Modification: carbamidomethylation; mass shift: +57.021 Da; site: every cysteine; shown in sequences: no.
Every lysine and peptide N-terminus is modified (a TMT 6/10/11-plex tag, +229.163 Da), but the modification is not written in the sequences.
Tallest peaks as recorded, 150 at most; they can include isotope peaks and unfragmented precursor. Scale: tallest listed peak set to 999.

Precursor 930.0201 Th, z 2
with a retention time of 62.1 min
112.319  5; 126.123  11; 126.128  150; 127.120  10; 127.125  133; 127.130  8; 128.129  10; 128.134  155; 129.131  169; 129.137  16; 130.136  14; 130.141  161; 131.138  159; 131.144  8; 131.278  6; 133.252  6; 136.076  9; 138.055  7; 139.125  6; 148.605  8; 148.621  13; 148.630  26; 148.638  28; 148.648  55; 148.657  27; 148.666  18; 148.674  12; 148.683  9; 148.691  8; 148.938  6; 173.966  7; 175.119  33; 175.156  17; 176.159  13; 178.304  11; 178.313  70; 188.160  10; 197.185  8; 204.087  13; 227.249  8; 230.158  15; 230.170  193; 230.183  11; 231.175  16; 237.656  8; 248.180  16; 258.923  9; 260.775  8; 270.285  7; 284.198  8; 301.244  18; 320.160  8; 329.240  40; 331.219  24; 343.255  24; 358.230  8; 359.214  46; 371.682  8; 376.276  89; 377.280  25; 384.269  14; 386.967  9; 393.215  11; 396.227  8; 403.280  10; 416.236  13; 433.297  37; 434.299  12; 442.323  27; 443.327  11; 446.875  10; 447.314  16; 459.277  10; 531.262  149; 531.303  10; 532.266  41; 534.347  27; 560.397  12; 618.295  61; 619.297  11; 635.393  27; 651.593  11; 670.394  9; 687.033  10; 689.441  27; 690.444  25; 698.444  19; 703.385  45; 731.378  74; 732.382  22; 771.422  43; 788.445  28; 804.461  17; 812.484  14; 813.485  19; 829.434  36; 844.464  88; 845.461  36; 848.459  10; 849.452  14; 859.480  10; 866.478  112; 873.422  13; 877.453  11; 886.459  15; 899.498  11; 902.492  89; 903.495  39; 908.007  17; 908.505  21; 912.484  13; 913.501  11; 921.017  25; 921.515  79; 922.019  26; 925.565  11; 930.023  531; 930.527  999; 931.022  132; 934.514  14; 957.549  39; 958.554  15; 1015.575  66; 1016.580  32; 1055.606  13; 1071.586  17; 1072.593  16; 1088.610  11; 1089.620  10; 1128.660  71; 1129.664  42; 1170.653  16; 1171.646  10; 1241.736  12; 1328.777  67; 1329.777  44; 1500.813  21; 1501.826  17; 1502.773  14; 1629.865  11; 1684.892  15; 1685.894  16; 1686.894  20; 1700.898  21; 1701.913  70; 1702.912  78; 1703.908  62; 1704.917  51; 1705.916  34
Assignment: EGDSILINH(+15.99)TTGK
How sure: very likely
Modifications: oxidation on H9
Molecular formula: C74[13C]8H137N19[15N]2O27
Monoisotopic mass: 1858.0202 Da
Cleavages seen: 12 of 12
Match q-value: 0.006
Observed mass: 1858.026 Da
Stretches of unproven order: none
Peak assignments:
126.123	reporter ion
126.128	reporter ion
127.120	reporter ion
127.125	reporter ion
127.130	reporter ion
128.129	reporter ion
128.134	reporter ion
129.131	reporter ion
129.137	reporter ion
130.136	reporter ion
130.141	reporter ion
131.138	reporter ion
131.144	reporter ion
230.170	tag ion
231.175	tag ion+i
331.219	a1
359.214	b1
376.276	y1
377.280	y1+i
416.236	b2
433.297	y2
434.299	y2+i
531.262	b3
532.266	b3+i
534.347	y3
618.295	b4
619.297	b4+i
635.393	y4
703.385	a5
731.378	b5
732.382	b5+i
771.422	y5-NH3
788.445	y5
844.464	b6
845.461	b6+i
902.492	y6
903.495	y6+i
921.017	prec-H2O²⁺
930.023	prec²⁺
930.527	prec²⁺+i
931.022	prec²⁺+2i
957.549	b7
958.554	b7+i
1015.575	y7
1016.580	y7+i
1071.586	b8
1072.593	b8+i
1128.660	y8
1129.664	y8+i
1241.736	y9
1328.777	y10
1329.777	y10+i
1500.813	y12
1501.826	y12+i

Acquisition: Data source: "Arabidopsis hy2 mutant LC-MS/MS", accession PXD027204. This one is from Arabidopsis thaliana. The study asks how the phytochromobilin synthase gene HY2 takes part in the salt stress response of Arabidopsis. Seedlings of wild type (Col-4) and the hy2 mutant were treated with 200 mM NaCl or water (mock) for 5 h. Proteins were compared by TMT6-labelled quantitative proteomics with peptide pre-fractionation. Seedlings lysed in urea/SDS buffer, FASP digestion, TMT6 labelling, offline pre-fractionation on Ultimate 3000, nano-LC-MS/MS on Orbitrap Fusion Lumos with EASY-nLC; Proteome Discoverer 2.1 and Scaffold Q+. Sample conditions: strain: Col-4; material: seedlings; genotype: wild type; medium: half-strength Murashige and Skoog, 1% sucrose, agar; fraction: 5. Cleavage enzyme: trypsin. Instrument used: Orbitrap Fusion Lumos. Fragmentation used: HCD.